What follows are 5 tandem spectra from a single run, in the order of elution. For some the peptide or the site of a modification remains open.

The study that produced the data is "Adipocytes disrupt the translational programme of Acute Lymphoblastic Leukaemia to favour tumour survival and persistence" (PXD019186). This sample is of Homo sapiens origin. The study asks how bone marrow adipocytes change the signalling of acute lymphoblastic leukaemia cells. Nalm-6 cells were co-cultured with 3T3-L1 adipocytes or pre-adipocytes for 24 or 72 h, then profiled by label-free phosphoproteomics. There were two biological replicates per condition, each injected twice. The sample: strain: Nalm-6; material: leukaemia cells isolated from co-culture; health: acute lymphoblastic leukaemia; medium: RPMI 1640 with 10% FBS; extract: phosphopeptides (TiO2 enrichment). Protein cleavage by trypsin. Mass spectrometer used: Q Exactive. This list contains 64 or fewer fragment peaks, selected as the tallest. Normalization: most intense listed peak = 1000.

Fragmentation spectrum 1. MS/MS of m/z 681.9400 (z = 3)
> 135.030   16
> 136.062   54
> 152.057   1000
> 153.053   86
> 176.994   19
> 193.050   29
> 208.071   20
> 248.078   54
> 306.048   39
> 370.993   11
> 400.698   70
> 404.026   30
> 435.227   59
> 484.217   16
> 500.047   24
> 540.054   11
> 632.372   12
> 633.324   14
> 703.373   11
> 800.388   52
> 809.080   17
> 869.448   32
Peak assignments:
mz,ion
703.37,y6
484.22,y8++ +PS[+79.9663]
869.45,y8-H3PO4
435.23,y8-H3PO4++
Putative IDs: {"TS[+79.9663]SKESS[+79.9663]PIPS[+79.9663]PTSDRK": 0.10, "TSS[+79.9663]KESS[+79.9663]PIPS[+79.9663]PTSDRK": 0.10, "T[+79.9663]SSKESS[+79.9663]PIPS[+79.9663]PTSDRK": 0.10, "TSSKES[+79.9663]S[+79.9663]PIPS[+79.9663]PTSDRK": 0.10, "anything else": 0.60}
Localization is not certain.

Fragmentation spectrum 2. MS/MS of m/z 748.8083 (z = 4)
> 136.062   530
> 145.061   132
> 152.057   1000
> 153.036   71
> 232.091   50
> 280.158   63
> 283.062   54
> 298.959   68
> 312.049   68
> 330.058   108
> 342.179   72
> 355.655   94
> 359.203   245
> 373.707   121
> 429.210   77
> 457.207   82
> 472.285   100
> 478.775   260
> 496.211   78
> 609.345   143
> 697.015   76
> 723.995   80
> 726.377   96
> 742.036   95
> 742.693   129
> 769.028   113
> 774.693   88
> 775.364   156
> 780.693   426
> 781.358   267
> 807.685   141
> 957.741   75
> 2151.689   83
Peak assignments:
mz,ion
359.20,y3 +PSR
472.29,y4 +I
609.35,y5 +H
373.71,y6++ +H
478.78,y8++ +PI
775.36,y13++
145.06,b2 +SG
232.09,b3 +S
342.18,y3-NH3
726.38,y13-H3PO4++
457.21,b6-H3PO4
Putative IDs: {"SGSGS[+79.9663]VGNGSSRYS[+79.9663]PSQNS[+79.9663]PIHHIPSR": 0.20, "SGSGSVGNGSS[+79.9663]RYS[+79.9663]PSQNS[+79.9663]PIHHIPSR": 0.15, "SGSGSVGNGS[+79.9663]SRYS[+79.9663]PSQNS[+79.9663]PIHHIPSR": 0.15, "SGSGS[+79.9663]VGNGSSRYS[+79.9663]PS[+79.9663]QNSPIHHIPSR": 0.05, "anything else": 0.45}
Localization is not certain.

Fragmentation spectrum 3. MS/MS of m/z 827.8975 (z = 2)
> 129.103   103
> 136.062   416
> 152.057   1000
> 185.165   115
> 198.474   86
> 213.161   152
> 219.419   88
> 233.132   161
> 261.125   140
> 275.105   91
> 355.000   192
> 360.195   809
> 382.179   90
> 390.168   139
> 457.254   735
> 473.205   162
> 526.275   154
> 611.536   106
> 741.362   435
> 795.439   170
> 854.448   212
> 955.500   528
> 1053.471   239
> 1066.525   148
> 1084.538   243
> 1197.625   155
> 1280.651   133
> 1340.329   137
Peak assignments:
mz,ion
457.25,y4
1053.47,y9
213.16,b2 +LV
360.20,b3 +M[+15.9949]
526.28,y5-H3PO4
741.36,y7-H3PO4
854.45,y8-H3PO4
955.50,y9-H3PO4
1084.54,y10-H3PO4
1197.63,b11-H3PO4
185.17,a2
233.13,internal M[+15.9949]L-CO
261.13,internal M[+15.9949]L
390.17,internal M[+15.9949]LE
Putative IDs: {"LVM[+15.9949]LETLSQS[+79.9663]PQGR": 0.90}
Protein: Poly(rC)-binding protein 1 (PCBP1, Q15365)
Position in protein: 164-177
Organism: Homo sapiens
Termini: one end was not made by the enzyme
Residues whose order the peaks leave open: L1-V2, L4-E5, T6-S10, P11-R14

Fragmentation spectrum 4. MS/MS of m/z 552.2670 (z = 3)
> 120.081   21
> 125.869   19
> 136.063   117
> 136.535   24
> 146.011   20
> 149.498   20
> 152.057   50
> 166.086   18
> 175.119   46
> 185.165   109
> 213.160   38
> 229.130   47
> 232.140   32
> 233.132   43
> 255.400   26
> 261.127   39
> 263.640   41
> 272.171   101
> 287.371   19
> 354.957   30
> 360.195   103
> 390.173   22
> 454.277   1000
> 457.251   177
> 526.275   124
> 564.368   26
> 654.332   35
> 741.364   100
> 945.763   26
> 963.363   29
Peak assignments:
mz,ion
175.12,y1 +R
232.14,y2 +G
457.25,y4 +PQ
229.13,y4++
213.16,b2 +LV
360.20,b3 +M[+15.9949]
526.28,y5-H3PO4
263.64,y5-H3PO4++
654.33,y6-H3PO4
741.36,y7-H3PO4
185.17,a2
390.17,internal M[+15.9949]LE
Putative IDs: {"LVM[+15.9949]LETLSQS[+79.9663]PQGR": 0.80, "anything else": 0.20}

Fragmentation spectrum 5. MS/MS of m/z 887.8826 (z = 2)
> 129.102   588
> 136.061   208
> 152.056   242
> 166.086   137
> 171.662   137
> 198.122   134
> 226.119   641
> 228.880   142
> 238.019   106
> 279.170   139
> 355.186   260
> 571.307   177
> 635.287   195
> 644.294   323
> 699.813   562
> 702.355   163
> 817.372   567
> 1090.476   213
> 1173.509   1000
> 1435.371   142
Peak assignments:
mz,ion
166.09,y1 +F
279.17,y2 +L
571.31,b5
702.36,b6 +M
817.37,b7 +D
1090.48,b10 +GSE
1173.51,b11-H3PO4
699.81,b13-H3PO4++
198.12,internal PQ-CO
226.12,internal PQ
Putative IDs: {"KIEEAMDGSET[+79.9663]PQLF": 0.98}
Protein: Splicing factor 3B subunit 2 (SF3B2, Q13435)
Position in protein: 770-784
Organism: Homo sapiens
Termini: one end was not made by the enzyme
Residues whose order the peaks leave open: K1-A5, G8-E10, T11-Q13